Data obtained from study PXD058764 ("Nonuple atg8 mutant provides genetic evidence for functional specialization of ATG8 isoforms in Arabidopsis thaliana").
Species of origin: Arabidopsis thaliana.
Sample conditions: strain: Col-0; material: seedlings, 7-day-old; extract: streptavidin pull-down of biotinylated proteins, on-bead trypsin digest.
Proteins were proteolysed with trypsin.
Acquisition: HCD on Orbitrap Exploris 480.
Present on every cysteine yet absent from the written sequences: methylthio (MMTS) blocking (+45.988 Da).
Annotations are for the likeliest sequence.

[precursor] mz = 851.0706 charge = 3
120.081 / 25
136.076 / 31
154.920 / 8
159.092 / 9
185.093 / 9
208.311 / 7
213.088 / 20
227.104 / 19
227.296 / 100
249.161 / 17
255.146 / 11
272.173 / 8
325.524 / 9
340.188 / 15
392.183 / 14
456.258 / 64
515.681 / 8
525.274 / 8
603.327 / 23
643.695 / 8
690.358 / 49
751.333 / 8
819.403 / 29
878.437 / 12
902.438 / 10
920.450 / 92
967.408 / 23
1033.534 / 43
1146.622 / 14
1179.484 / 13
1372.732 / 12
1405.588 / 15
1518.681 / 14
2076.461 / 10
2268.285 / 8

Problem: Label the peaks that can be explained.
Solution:
  272.17 y2 +PR
  456.26 y4 +PS
  603.33 y5 +F
  690.36 y6 +S
  819.40 y7 +E
  920.45 y8 +T
  1033.53 y9 +L
  1146.62 y10 +L
  392.18 b3 +YLD
  751.33 b6 +PDF
  967.41 b8 +SE
  1179.48 b10 +PD
  1405.59 b12 +PE
  1518.68 b13 +L
  255.15 y2-NH3
  902.44 y8-H2O
  249.16 a2
  185.09 int. PS
  213.09 int. DP
  227.10 int. EP
  340.19 int. PEL
  120.08 imm. F
  136.08 imm. Y

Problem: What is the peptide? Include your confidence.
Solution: YLDPDFSEPDPELLTESFPSPR 99%